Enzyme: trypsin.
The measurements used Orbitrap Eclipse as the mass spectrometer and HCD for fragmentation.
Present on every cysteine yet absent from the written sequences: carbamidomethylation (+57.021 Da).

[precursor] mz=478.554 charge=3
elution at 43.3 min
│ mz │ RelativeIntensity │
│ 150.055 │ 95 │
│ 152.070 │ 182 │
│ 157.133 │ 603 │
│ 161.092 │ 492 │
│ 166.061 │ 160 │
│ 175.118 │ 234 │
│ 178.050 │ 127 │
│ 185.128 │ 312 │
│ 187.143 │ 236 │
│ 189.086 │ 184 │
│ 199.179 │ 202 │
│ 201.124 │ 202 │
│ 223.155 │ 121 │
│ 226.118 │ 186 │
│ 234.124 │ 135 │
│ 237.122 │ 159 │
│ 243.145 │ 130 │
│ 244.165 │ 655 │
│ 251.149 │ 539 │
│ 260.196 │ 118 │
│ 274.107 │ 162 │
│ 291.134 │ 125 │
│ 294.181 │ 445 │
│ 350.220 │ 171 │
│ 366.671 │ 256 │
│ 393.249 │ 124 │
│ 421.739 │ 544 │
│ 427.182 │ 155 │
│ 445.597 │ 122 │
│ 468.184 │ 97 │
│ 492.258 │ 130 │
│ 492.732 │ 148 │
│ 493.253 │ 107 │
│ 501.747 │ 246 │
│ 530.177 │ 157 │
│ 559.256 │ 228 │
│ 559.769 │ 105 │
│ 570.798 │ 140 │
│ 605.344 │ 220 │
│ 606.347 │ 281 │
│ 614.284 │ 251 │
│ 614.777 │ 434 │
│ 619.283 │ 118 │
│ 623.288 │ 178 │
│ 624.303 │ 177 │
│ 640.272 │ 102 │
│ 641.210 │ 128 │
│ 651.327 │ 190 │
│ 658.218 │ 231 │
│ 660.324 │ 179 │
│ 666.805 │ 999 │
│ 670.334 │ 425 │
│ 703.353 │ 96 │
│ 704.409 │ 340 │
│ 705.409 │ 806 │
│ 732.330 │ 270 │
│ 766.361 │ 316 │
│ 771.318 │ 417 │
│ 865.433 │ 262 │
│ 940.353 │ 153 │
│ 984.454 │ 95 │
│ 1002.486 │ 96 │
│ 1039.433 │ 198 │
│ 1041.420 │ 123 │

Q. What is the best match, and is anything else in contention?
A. TSQDHVDEEVFK (confidence 0.99)

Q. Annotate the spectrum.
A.
m/z 666.805: y11^2+
m/z 161.092: a2
m/z 294.181: y2
m/z 614.777: y10-17^2+
m/z 766.361: y6
m/z 865.433: y7
m/z 614.284: y10-18^2+
m/z 501.747: y8^2+
m/z 559.256: y9^2+
m/z 651.327: y5
m/z 189.086: b2
m/z 623.288: y10^2+
m/z 393.249: y3
m/z 1041.420: b9
m/z 468.184: internal-SQDH
m/z 1002.486: y8